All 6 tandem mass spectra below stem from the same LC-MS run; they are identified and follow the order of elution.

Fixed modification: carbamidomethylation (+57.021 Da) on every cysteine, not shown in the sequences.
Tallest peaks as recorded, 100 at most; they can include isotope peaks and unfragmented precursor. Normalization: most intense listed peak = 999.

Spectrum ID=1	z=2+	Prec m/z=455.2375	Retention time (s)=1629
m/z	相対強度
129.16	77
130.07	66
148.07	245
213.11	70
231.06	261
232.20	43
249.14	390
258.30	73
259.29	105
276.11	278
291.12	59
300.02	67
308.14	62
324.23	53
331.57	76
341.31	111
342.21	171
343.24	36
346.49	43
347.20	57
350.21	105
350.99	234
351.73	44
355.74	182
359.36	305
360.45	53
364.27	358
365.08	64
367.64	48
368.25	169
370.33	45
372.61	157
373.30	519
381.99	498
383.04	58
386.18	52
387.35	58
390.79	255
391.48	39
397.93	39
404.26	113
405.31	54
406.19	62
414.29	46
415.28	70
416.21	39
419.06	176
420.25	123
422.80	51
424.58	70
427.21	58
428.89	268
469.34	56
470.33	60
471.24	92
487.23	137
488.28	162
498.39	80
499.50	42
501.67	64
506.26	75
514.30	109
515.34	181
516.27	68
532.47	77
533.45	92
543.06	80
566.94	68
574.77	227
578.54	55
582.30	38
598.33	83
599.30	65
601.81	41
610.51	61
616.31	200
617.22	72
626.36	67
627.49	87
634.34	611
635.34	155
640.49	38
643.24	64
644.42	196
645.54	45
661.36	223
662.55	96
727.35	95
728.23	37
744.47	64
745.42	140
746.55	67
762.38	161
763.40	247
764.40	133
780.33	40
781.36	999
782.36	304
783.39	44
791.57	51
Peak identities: 148.07 -> y1 +E; 249.14 -> y2 +T; 506.26 -> y4 +QE; 634.34 -> y5 +K; 781.36 -> y6 +F; 276.11 -> b2 +KF; 404.26 -> b3 +K; 661.36 -> b5 +QE; 762.38 -> b6 +T; 231.06 -> y2-H2O; 616.31 -> y5-H2O; 763.40 -> y6-H2O; 386.18 -> b3-H2O; 514.30 -> b4-H2O; 515.34 -> b4-NH3; 644.42 -> b5-NH3; 744.47 -> b6-H2O; 745.42 -> b6-NH3; 516.27 -> b4-NH3 13C; 635.34 -> y5 13C; 645.54 -> b5-NH3 13C; 662.55 -> b5 13C; 746.55 -> b6-NH3 13C; 764.40 -> y6-H2O 13C; 782.36 -> y6 13C
ID: KFKQETE
How sure: 99%
Chemical formula: C40H64N10O14
Backbone bonds with an ion: 5 of 6
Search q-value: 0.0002
Observed mass: 908.460 Da
Stretches of unproven order: Q4-E5

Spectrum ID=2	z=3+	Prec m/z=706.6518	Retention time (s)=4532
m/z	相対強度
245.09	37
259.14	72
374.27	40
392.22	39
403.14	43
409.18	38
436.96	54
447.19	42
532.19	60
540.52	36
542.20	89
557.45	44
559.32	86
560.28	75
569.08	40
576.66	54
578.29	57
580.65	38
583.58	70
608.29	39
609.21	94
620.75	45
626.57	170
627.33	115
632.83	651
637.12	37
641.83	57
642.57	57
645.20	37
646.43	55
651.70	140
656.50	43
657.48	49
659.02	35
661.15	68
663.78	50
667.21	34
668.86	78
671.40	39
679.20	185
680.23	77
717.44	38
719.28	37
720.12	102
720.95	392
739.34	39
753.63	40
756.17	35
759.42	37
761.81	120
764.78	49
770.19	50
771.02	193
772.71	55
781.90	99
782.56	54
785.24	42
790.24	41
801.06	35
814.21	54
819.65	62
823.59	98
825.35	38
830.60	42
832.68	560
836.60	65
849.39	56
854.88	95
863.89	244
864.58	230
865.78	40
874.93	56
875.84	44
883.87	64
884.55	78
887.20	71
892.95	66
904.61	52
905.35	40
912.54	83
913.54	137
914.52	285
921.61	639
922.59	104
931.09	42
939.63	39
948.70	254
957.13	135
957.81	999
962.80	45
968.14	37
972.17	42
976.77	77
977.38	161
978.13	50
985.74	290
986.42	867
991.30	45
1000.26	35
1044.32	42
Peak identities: 392.22 -> y3 +DEE; 578.29 -> y4 +W; 679.20 -> y5 +T; 849.39 -> y7 +GI; 977.38 -> y8 +K; 781.90 -> y13 2+; 832.68 -> y14 2+ +T; 957.81 -> y16 2+ +SY; 771.02 -> b14 2+; 863.89 -> b15 2+ +W; 921.61 -> b16 2+ +D; 986.42 -> b17 2+ +E; 823.59 -> y14-H2O 2+; 632.83 -> y16-H2O 3+; 626.57 -> b11-H2O 2+; 761.81 -> b14-H2O 2+; 854.88 -> b15-H2O 2+; 912.54 -> b16-H2O 2+; 680.23 -> y5 13C
ID: GFSYTEANRDKGITWDEE
How sure: 99%
Chemical formula: C92H132N24O34
Backbone bonds with an ion: 10 of 17
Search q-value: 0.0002
Observed mass: 2116.934 Da
Stretches of unproven order: G1-F2, S3-Y4, E6-D10, G12-I13

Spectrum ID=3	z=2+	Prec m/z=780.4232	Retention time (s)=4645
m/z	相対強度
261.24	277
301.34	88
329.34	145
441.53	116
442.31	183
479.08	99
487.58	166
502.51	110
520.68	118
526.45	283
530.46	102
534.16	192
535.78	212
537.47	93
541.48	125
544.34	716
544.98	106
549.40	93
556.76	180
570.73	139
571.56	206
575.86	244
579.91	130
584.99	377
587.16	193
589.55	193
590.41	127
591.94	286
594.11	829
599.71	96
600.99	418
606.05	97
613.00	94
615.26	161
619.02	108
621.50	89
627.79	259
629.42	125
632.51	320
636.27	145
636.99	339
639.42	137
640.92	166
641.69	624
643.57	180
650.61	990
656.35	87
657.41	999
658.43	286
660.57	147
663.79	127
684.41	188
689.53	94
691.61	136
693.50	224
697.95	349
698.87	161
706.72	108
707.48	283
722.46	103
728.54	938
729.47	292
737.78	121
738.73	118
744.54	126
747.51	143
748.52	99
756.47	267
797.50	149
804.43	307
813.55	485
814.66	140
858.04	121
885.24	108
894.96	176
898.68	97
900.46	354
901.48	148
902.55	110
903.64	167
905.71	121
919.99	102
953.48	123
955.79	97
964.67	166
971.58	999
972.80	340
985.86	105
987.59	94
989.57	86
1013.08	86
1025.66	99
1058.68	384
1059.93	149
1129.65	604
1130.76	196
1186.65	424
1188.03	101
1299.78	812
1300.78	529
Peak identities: 261.24 -> y2 +LE; 747.51 -> y8; 804.43 -> y9 +G; 903.64 -> y10 +V; 544.34 -> b5; 657.41 -> b6 +I; 756.47 -> b7 +V; 813.55 -> b8 +G; 900.46 -> b9 +S; 971.58 -> b10 +A; 1058.68 -> b11 +S; 1129.65 -> b12 +A; 1186.65 -> b13 +G; 594.11 -> b13 2+; 1299.78 -> b14 +I; 650.61 -> b14 2+; 639.42 -> b6-H2O; 629.42 -> a6; 658.43 -> b6 13C; 814.66 -> b8 13C; 901.48 -> b9 13C; 1130.76 -> b12 13C; 1300.78 -> b14 13C
ID: SQTARIVGSASAGILE
How sure: 99%
Chemical formula: C65H114N20O24
Backbone bonds with an ion: 10 of 15
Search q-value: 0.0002
Observed mass: 1558.832 Da
Stretches of unproven order: S1-R5, L15-E16

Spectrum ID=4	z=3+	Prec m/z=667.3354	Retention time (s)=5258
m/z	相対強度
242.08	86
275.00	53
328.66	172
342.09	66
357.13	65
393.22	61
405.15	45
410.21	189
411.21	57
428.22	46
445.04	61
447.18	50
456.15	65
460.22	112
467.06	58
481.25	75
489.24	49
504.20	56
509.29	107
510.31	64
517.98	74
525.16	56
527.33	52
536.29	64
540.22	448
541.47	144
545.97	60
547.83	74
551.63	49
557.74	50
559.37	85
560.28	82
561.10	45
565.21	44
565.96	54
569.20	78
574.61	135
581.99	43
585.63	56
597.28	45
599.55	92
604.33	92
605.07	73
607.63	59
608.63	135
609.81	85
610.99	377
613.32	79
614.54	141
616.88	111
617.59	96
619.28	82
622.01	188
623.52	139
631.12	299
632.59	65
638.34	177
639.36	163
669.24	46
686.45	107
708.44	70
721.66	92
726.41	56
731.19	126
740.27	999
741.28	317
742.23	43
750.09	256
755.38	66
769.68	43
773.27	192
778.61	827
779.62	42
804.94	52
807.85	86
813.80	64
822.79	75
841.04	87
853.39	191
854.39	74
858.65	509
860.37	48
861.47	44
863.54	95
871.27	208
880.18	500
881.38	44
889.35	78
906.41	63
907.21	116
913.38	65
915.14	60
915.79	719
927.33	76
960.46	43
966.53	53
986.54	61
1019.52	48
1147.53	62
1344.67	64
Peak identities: 342.09 -> y3 +HGE; 540.22 -> y5 +PT; 740.27 -> y7 +AE; 853.39 -> y8 +L; 966.53 -> y9 +L; 547.83 -> y10 2+ +K; 604.33 -> y11 2+ +L; 721.66 -> y13 2+ +AY; 750.09 -> y14 2+ +G; 778.61 -> y15 2+ +G; 858.65 -> y16 2+ +C; 915.79 -> y17 2+ +N; 610.99 -> y17 3+; 559.37 -> b6; 906.41 -> b9 +AYL; 517.98 -> b10 2+ +K; 1147.53 -> b11 +L; 574.61 -> b11 2+; 631.12 -> b12 2+ +L; 731.19 -> b14 2+ +AE; 599.55 -> b17 3+ +PTH; 622.01 -> b12-H2O 2+; 741.28 -> y7 13C; 854.39 -> y8 13C
ID: GLNCGGAYLKLLAEPTHGE
How sure: 99%
Chemical formula: C87H138N24O28S
Backbone bonds with an ion: 13 of 18
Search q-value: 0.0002
Observed mass: 1998.984 Da
Stretches of unproven order: G1-L2, A7-Y8, A13-E14, P15-T16, G18-E19

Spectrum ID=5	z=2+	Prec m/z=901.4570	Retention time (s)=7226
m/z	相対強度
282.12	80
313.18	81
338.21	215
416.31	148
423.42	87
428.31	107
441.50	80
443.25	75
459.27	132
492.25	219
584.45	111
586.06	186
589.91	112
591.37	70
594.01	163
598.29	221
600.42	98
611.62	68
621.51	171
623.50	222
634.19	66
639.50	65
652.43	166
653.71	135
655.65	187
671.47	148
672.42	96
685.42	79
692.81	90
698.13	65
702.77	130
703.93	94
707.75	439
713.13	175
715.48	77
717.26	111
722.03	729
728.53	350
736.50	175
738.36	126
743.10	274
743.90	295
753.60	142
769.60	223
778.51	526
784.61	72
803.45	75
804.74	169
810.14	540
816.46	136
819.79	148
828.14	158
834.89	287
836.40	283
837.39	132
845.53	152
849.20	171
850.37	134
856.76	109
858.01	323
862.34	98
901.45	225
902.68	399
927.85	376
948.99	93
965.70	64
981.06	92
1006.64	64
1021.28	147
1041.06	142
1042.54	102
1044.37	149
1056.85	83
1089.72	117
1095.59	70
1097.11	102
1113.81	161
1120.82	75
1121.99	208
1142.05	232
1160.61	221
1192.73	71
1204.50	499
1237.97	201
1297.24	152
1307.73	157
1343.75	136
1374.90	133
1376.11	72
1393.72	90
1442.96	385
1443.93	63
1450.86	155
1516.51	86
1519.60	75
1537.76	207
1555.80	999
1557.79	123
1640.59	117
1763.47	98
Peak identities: 459.27 -> y4; 1089.72 -> y10; 1204.50 -> y11 +D; 1516.51 -> y14 +QLA; 598.29 -> b6; 1343.75 -> b13; 1442.96 -> b14 +V; 1555.80 -> b15 +I; 1095.59 -> b11-H2O; 1537.76 -> b15-H2O; 685.42 -> a7; 1443.93 -> b14 13C
ID: TALQLADTLGEDDVIVE
How sure: 99%
Chemical formula: C77H128N18O31
Backbone bonds with an ion: 6 of 16
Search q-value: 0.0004
Observed mass: 1800.899 Da
Stretches of unproven order: T1-L3, Q4-A6, T8-D13, V16-E17

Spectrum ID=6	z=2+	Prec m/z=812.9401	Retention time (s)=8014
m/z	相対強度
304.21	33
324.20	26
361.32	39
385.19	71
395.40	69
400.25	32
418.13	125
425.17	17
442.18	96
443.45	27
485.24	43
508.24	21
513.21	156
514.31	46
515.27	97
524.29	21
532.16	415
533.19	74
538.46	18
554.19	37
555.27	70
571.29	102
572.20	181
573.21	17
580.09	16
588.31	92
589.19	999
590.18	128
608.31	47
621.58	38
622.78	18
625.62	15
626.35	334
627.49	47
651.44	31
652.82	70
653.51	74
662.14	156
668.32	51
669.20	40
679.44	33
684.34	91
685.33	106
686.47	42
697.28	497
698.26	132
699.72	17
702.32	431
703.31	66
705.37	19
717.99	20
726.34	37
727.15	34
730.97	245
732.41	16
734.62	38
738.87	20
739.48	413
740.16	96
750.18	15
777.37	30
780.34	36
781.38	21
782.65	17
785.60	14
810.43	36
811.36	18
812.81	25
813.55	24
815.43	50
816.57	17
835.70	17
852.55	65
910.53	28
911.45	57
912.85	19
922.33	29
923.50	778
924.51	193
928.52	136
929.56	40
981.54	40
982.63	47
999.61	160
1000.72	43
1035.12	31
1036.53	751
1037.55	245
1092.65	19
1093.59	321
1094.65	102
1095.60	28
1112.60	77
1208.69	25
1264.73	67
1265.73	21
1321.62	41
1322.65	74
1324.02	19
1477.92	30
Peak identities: 304.21 -> y2 +RE; 418.13 -> y4 +GG; 532.16 -> y5 +N; 589.19 -> y6 +G; 702.32 -> y7 +I; 815.43 -> y8 +L; 928.52 -> y9 +L; 999.61 -> y10 +A; 1112.60 -> y11 +I; 1322.65 -> y13 +PI; 662.14 -> y13 2+; 726.34 -> y14 2+ +E; 513.21 -> b4; 626.35 -> b5 +I; 697.28 -> b6 +A; 810.43 -> b7 +L; 923.50 -> b8 +L; 1036.53 -> b9 +I; 1093.59 -> b10 +G; 1264.73 -> b12 +NG; 1321.62 -> b13 +G; 1477.92 -> b14 +R; 739.48 -> b14 2+; 515.27 -> y5-NH3; 571.29 -> y6-H2O; 572.20 -> y6-NH3; 684.34 -> y7-H2O; 685.33 -> y7-NH3; 910.53 -> y9-H2O; 911.45 -> y9-NH3; 981.54 -> y10-H2O; 1208.69 -> y12-NH3; 608.31 -> b5-H2O; 679.44 -> b6-H2O; 485.24 -> a4; 514.31 -> b4 13C; 533.19 -> y5 13C; 573.21 -> y6-NH3 13C; 590.18 -> y6 13C; 627.49 -> b5 13C; 686.47 -> y7-NH3 13C; 698.26 -> b6 13C; 703.31 -> y7 13C; 811.36 -> b7 13C; 816.57 -> y8 13C; 924.51 -> b8 13C; 929.56 -> y9 13C; 1000.72 -> y10 13C; 1037.55 -> b9 13C; 1094.65 -> b10 13C; 1265.73 -> b12 13C
ID: (+42.01)-MEPIIALLIGNGGRE
How sure: 99%
Chemical formula: C71H121N19O22S
Backbone bonds with an ion: 13 of 14
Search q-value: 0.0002
Observed mass: 1623.866 Da
Stretches of unproven order: P3-I4

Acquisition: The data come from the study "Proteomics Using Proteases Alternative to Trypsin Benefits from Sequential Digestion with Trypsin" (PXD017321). Species of origin: Schizosaccharomyces pombe OY26. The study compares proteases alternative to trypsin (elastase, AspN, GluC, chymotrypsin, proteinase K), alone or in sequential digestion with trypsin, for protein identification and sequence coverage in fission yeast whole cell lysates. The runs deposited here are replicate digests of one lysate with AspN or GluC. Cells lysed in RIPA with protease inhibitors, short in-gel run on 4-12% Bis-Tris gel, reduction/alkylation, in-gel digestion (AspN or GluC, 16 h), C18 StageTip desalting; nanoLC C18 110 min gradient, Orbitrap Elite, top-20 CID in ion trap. Sample conditions: strain: oy26; material: whole cell lysate; extract: in-gel digest with GluC. The digesting enzyme was Glu-C. Which instrument and fragmentation? LTQ Orbitrap Elite and CID. Expect fragment mass errors of up to 0.5 m/z.